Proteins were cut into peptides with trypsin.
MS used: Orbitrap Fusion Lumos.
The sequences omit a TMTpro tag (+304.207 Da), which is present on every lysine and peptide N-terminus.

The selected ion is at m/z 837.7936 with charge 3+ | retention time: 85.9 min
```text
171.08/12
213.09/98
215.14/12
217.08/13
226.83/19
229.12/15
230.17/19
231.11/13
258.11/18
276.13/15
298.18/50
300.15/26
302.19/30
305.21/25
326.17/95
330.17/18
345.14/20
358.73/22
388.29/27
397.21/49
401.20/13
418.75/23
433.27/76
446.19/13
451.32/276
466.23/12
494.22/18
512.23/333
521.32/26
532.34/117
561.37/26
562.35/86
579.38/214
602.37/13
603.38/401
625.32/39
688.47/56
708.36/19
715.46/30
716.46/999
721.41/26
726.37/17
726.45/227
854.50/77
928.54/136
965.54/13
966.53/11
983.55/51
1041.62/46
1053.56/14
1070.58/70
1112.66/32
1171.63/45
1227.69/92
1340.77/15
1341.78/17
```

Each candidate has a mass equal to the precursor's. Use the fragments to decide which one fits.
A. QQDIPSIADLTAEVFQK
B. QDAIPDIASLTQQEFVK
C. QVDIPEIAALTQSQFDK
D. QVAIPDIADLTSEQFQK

Answer D: QVAIPDIADLTSEQFQK.

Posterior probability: 0.90
Assignments: 716.46 is b(4); 603.38 is b(3); 512.23 is int. PDIAD; 451.32 is y(1); 726.45 is y(3); 579.38 is y(2); 928.54 is b(6); 532.34 is b(2); 213.09 is int. PD; 326.17 is int. IPD; 1227.69 is b(9); 562.35 is y(2)-NH3; 854.50 is y(4); 433.27 is b(1); 1070.58 is y(6); 688.47 is a(4); 983.55 is y(5); 397.21 is int. AIPD; 1041.62 is b(7); 1171.63 is y(7); 625.32 is int. PDIADL; 1112.66 is b(8); 561.37 is y(2)-H2O; 300.15 is int. DIA; 305.21 is intact tag; 345.14 is int. SEQ; 330.17 is int. DLT; 258.11 is int. EQ; 1341.78 is b(10) M+1; 1340.77 is b(10); 229.12 is int. DI; 276.13 is int. QF; 1053.56 is y(6)-NH3; 217.08 is int. SE; 446.19 is int. TSEQ; 401.20 is int. ADLT; 965.54 is y(5)-H2O; 215.14 is int. LT; 966.53 is y(5)-NH3